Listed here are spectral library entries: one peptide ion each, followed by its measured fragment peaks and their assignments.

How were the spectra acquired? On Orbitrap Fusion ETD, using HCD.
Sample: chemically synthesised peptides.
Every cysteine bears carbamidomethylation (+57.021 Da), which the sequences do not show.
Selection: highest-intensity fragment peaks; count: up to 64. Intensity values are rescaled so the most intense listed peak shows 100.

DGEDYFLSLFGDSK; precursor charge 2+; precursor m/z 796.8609
102.055 = 14.3 "immonium E"
110.070 = 17.4
120.080 = 25.1 "immonium F"
129.101 = 22.6 "y1-H2O"
136.075 = 23.0 "immonium Y"
145.060 = 6.9 "a2"
147.112 = 16.9 "y1"
173.055 = 22.6 "b2"
175.118 = 7.9
178.216 = 23.5
187.070 = 7.7 "int. GE"
189.125 = 6.0
233.164 = 6.4 "int. FL-CO"
234.143 = 37.4 "y2"
235.107 = 5.7
243.115 = 28.4
245.076 = 8.2 "int. ED"
251.101 = 10.1 "int. DY-CO"
251.149 = 8.4
261.158 = 7.3 "int. FL"
279.098 = 9.5 "int. DY"
283.140 = 5.8 "int. YF-CO"
284.087 = 7.3 "b3-H2O"
302.098 = 36.7 "b3"
311.136 = 7.5 "int. YF"
320.121 = 7.5 "int. FGD"
381.140 = 16.8
398.205 = 38.2
399.153 = 9.7
400.223 = 6.7
406.195 = 43.0 "y4"
417.123 = 51.4 "b4"
420.139 = 9.0
465.159 = 6.0 "int. GEDY"
498.218 = 17.6
509.286 = 16.6
519.166 = 9.6
535.160 = 20.5
535.248 = 8.2 "y5-H2O"
537.282 = 60.7
545.265 = 8.1
552.190 = 17.5 "a5"
553.262 = 62.3 "y5"
569.253 = 24.1
580.183 = 17.2 "b5"
650.368 = 39.5
662.327 = 5.9
666.337 = 28.2 "y6"
727.255 = 5.9 "b6"
741.411 = 5.6
753.377 = 100.0 "y7"
768.910 = 22.0
821.490 = 17.9
827.470 = 6.7
866.460 = 78.7 "y8"
877.555 = 25.7
970.353 = 5.6
1013.527 = 69.5 "y9"
1015.523 = 8.5
1024.621 = 13.7
1095.652 = 7.6
1176.578 = 24.4 "y10"
1291.594 = 16.9
1292.603 = 18.6
Confidence: 0.99

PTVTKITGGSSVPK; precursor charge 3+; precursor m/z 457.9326
110.071 = 11.2
116.070 = 2.6
120.080 = 4.8
129.102 = 38.9 "y1-H2O"
130.086 = 6.3 "y1-NH3"
147.113 = 14.2 "y1"
147.410 = 2.6
156.076 = 8.1
166.061 = 2.8
171.112 = 18.5 "a2"
173.128 = 11.0 "int. TV-CO"
181.097 = 7.4 "b2-H2O"
199.107 = 19.8 "b2"
201.123 = 8.0 "int. TV"
226.154 = 20.2 "y2-H2O"
230.150 = 19.1 "int. TK"
244.165 = 100.0 "y2"
251.149 = 9.9
280.164 = 5.2 "b3-H2O"
298.176 = 7.1 "b3"
302.170 = 2.8 "int. TVT"
306.709 = 8.9
311.700 = 7.4 "b6-H2O(2+)"
320.705 = 6.4 "b6(2+)"
343.234 = 6.6 "y3"
357.233 = 5.0
366.696 = 5.1 "y8(2+)"
371.230 = 2.7 "b7(2+)"
381.213 = 2.9 "b4-H2O"
399.224 = 7.4 "b4"
400.692 = 6.9
401.192 = 7.5
424.918 = 7.6
430.267 = 4.7 "y4"
442.302 = 2.9 "int. VTKI"
451.929 = 6.4 "p-H2O(3+)"
471.219 = 6.6
487.287 = 8.2 "y10(2+)"
497.273 = 7.5
506.276 = 12.7 "b11-H2O(2+)"
515.279 = 3.0 "b11(2+)"
524.326 = 2.7
525.338 = 4.1
527.320 = 8.9 "b5"
537.810 = 20.0 "y11(2+)"
543.351 = 8.9
550.816 = 2.5
574.322 = 8.5 "y6"
587.344 = 15.3 "y12(2+)"
631.341 = 31.3 "y7"
636.876 = 6.1
637.869 = 37.3 "y13(2+)"
640.409 = 3.9 "b6"
642.859 = 6.9
663.314 = 5.0
714.378 = 5.5 "y8-H2O"
730.402 = 2.6
732.387 = 51.0 "y8"
831.449 = 2.9
845.474 = 26.2 "y9"
1011.538 = 8.3 "b11-H2O"
1013.567 = 2.8
1029.552 = 8.7 "b11"
1031.574 = 2.7
Confidence: 0.99

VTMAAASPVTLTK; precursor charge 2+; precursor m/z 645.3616
101.071 = 11.7
104.053 = 26.0 "immonium M"
110.071 = 29.8
120.081 = 48.8
129.102 = 43.1 "y1-H2O"
130.086 = 8.7 "y1-NH3"
136.076 = 38.7
147.112 = 27.3 "y1"
147.414 = 17.1
147.428 = 8.5
157.097 = 8.5 "int. SP-CO"
157.133 = 21.8
171.112 = 8.3
173.128 = 41.2 "a2"
175.089 = 9.9 "int. MA-CO"
175.119 = 25.6
178.222 = 8.1
183.113 = 10.4 "b2-H2O"
183.149 = 8.4
185.092 = 8.0 "int. SP"
185.128 = 18.2
201.123 = 50.3 "b2"
203.084 = 8.5 "int. MA"
205.099 = 8.8 "int. TM-CO"
214.118 = 10.2 "int. AAA"
215.140 = 10.4 "int. TL"
229.117 = 9.6
233.095 = 8.4 "int. TM"
243.116 = 23.0
244.166 = 22.7
247.110 = 57.8
254.150 = 9.8
258.109 = 9.5
260.195 = 9.9
267.115 = 9.4
274.121 = 9.4 "int. MAA"
304.131 = 19.3 "int. TMA"
313.187 = 7.6
314.154 = 43.0 "b3-H2O"
358.161 = 19.1
361.155 = 20.1
361.244 = 9.1 "y3"
386.137 = 7.5
386.192 = 17.4
399.241 = 10.5
457.231 = 24.1
459.293 = 18.7
617.309 = 8.3
626.659 = 7.7
628.323 = 7.8
636.815 = 10.1
658.417 = 55.3 "y6"
734.403 = 10.6
745.450 = 61.6 "y7"
816.488 = 75.3 "y8"
844.941 = 10.8
849.449 = 9.3
887.521 = 100.0 "y9"
918.523 = 8.2
958.556 = 62.7 "y10"
1045.570 = 7.8
1076.540 = 8.8
1089.591 = 42.2 "y11"
1104.579 = 10.0
Confidence: 0.99